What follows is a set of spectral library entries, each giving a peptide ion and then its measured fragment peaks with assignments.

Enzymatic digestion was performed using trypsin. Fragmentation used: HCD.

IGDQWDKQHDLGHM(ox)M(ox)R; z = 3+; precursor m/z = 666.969
129.102 717
133.061 199
143.118 222 a2
147.113 156
159.091 176 imm(W)
171.113 532 b2
173.056 149
175.119 365 y1
201.123 117
244.094 312
271.629 155 y4-CH4SO++
286.140 386 b3
301.114 326 internal GDQ
303.166 330
303.628 134 y4++
332.139 128 y5++
356.682 227 y6-CH4SO++
388.680 222 y6++
405.191 175 y3-CH4SO
414.198 312 b4
469.191 134 y3
482.724 223 y8-CH4SO++
509.247 132 internal DKQH
514.724 172 y8++
535.274 251
538.243 153
540.765 158
542.251 175 y4-CH4SO
544.591 133
544.920 312
555.258 152
555.734 240
565.919 110
566.250 315
572.268 152
582.291 151
586.609 194
588.933 206
599.273 646 y5-CH4SO
602.279 170
602.603 145
603.763 114 b10-NH3++
606.244 135 y4
607.942 641
610.268 132 y14+++
610.794 398
612.276 647 b10++
614.307 540
624.299 481
629.273 490 y15+++
636.315 189
639.633 128
639.962 239
640.620 113
642.800 297 y10++
645.637 999 prec-CH4SO+++
648.361 277
649.344 151
657.831 112
658.298 113
661.300 178 prec-NH3+++
663.270 382 y5
700.316 288 y11++
712.357 566 y6-CH4SO
715.304 131 b6
729.354 220
752.360 182
752.850 163
761.354 630 y12-CH4SO++
763.387 212
776.354 342 y6
784.868 197
793.359 445 y12++
810.354 168
816.399 194
816.875 365
825.385 220 b7-H2O
827.383 404 y7-CH4SO
848.874 157 y13-NH3++
850.898 119
857.382 119 y13++
858.380 223
870.902 135
872.431 396
879.411 507
882.897 201 y14-CH4SO++
891.376 256 y7
900.448 184
902.405 179
902.903 240
911.410 917 y15-CH4SO++
914.902 111 y14++
934.903 126
943.408 512 y15++
964.444 309 y8-CH4SO
971.453 181 b8
1028.454 230
1092.503 178 y9-CH4SO
1110.464 180
1223.542 158 b10
Reliability: 99%